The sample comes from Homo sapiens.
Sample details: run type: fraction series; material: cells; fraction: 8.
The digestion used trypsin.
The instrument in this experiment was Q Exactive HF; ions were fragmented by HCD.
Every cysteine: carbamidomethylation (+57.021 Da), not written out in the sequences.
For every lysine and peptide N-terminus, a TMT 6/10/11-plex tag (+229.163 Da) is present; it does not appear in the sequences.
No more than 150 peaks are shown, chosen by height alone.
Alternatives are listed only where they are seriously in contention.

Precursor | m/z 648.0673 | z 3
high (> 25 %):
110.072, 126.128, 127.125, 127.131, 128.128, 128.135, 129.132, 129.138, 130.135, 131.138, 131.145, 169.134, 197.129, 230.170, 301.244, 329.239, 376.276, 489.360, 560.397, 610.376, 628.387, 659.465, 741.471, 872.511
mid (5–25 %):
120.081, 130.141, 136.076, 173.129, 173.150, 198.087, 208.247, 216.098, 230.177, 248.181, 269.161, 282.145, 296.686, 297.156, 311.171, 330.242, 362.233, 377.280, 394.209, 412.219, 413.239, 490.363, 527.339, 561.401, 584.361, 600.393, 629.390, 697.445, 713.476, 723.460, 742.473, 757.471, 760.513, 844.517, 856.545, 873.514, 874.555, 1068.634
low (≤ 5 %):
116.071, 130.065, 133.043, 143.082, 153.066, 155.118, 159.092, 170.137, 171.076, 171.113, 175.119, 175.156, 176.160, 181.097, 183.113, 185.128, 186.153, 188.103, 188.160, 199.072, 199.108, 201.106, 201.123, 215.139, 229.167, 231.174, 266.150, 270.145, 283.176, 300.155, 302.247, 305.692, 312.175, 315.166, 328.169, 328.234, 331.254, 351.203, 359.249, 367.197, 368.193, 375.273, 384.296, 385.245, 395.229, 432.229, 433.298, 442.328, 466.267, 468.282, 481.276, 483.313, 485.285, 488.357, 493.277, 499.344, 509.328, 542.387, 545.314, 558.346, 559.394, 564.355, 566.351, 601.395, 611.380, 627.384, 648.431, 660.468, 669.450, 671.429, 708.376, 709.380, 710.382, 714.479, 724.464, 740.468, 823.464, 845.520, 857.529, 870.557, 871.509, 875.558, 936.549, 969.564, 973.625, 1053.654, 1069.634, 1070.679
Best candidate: VPTTLMPVNTVALK
Est. probability: 99%
Modified residues: only the fixed ones
Monoisotopic mass: 1941.1739 Da
Precursor mass error: +3.2 ppm
Explained intensity: 83%
Bonds covered: 12 of 13
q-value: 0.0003
From protein: Mitochondrial antiviral-signaling protein (MAVS, Q7Z434)
Protein positions: 298-311
Organism: Homo sapiens
Observed mass: 1941.180 Da
Residues whose order the peaks leave open: P2-T3
Peaks accounted for: 126.128 is reporter; 127.125 is reporter; 127.131 is reporter; 128.128 is reporter; 128.135 is reporter; 129.132 is reporter; 129.138 is reporter; 130.135 is reporter; 130.141 is reporter; 131.138 is reporter; 131.145 is reporter; 169.134 is internal PV-CO; 170.137 is internal PV-CO M+1; 171.113 is internal VA; 173.129 is internal TV-CO; 181.097 is internal PT-H2O; 183.113 is internal TV-H2O; 185.128 is internal AL; 188.103 is internal NT-CO; 197.129 is internal PV; 198.087 is internal NT-H2O; 199.108 is internal PT; 201.123 is internal TV; 215.139 is internal TL; 216.098 is internal NT; 230.170 is cleaved tag; 231.174 is cleaved tag M+1; 282.145 is internal PTT-H2O; 297.156 is internal VNT-H2O; 300.155 is internal PTT; 301.244 is a1; 302.247 is a1 M+1; 311.171 is internal PVN; 312.175 is internal PVN M+1; 315.166 is internal VNT; 328.169 is internal MPV; 329.239 is b1; 330.242 is b1 M+1; 359.249 is y1-NH3; 376.276 is y1; 377.280 is y1 M+1; 385.245 is internal TVAL; 412.219 is internal PVNT; 413.239 is internal PTTL; 489.360 is y2; 490.363 is y2 M+1; 499.344 is a3; 509.328 is b3-H2O; 527.339 is b3; 542.387 is y3-H2O; 560.397 is y3; 561.401 is y3 M+1; 600.393 is a4; 601.395 is a4 M+1; 610.376 is b4-H2O; 611.380 is b4-H2O M+1; 628.387 is b4; 629.390 is b4 M+1; 659.465 is y4; 660.468 is y4 M+1; 713.476 is a5; 714.479 is a5 M+1; 723.460 is b5-H2O; 724.464 is b5-H2O M+1; 741.471 is b5; 742.473 is b5 M+1; 760.513 is y5; 844.517 is a6; 845.520 is a6 M+1; 856.545 is y6-H2O; 857.529 is y6-NH3; 872.511 is b6; 873.514 is b6 M+1; 874.555 is y6; 875.558 is y6 M+1; 969.564 is b7; 973.625 is y7; 1053.654 is y8-NH3; 1068.634 is b8; 1069.634 is b8 M+1; 1070.679 is y8